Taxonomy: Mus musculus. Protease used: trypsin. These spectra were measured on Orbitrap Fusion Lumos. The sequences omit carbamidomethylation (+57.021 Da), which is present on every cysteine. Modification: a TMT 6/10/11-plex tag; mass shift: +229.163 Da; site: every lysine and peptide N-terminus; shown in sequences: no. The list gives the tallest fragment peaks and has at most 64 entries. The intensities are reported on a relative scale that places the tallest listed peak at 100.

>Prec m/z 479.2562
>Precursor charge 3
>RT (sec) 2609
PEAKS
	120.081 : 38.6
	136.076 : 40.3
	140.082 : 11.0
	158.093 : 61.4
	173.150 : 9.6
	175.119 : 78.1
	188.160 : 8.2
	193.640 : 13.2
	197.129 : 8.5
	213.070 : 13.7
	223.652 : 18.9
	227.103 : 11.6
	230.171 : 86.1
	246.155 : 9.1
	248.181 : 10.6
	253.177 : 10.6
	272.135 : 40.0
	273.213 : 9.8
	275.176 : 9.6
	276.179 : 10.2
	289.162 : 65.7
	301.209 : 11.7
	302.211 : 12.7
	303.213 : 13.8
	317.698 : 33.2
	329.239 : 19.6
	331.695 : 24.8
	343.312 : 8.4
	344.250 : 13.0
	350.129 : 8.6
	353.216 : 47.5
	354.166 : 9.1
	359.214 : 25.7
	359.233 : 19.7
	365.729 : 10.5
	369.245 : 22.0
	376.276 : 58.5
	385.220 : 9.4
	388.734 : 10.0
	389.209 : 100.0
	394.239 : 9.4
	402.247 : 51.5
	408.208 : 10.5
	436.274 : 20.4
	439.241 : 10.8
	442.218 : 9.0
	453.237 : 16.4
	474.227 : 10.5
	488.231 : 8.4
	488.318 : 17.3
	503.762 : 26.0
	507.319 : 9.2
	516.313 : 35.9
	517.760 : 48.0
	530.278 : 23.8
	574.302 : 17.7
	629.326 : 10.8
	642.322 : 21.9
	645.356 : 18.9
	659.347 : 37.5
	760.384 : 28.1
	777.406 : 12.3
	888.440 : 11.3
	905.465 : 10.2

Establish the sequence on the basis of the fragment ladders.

Precursor m/z 479.2562, charge 3+, neutral mass 1434.747 Da.

y ladder (C-terminus first), start = water + proton (19.018):
y1 175.119: +156.101 = R
y(n) 289.162: +114.043 = a gap consistent with N, or G + G
y(n) 402.247: +113.085 = L/I
y(n) 659.347: +257.100 = a gap (could be A + W, or C(+57.02) + P, or E + Q, in either order)
Interval from the last y ion to the full peptide (MH+): 776.41 = an unresolved gap

b-ion series, N-terminus onward, starting at 1.007 (a proton):
b(n) 777.406: +776.399 = an unresolved gap
b(n) 905.465: +128.059 = Q

Across the two ladders, b 905.465 to the complement of y 402.247: 129.05 = E

Partial sequence: [776.399 Da]QEL[114.043 Da]R. I and L are not distinguished.

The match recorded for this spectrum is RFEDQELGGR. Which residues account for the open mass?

[+229.1629]-RFED weighs 776.402, for the gap of 776.399.
GG weighs 114.043, for the gap of 114.043.
Calculated mass 1434.742 Da; observed 1434.747 Da.

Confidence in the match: 99%
What each peak is: 175.12 (y1) | 289.16 (y3) | 402.25 (y4) | 659.35 (y6) | 193.64 (b1(2+)) | 331.70 (b3(2+)) | 777.41 (b4) | 389.21 (b4(2+)) | 905.47 (b5) | 453.24 (b5(2+)) | 517.76 (b6(2+)) | 574.30 (b7(2+)) | 158.09 (y1-NH3) | 272.14 (y3-NH3) | 385.22 (y4-NH3) | 642.32 (y6-NH3) | 516.31 (b2-NH3) | 645.36 (b3-NH3) | 760.38 (b4-NH3) | 888.44 (b5-NH3) | 120.08 (immonium F) | 230.17 (intact tag)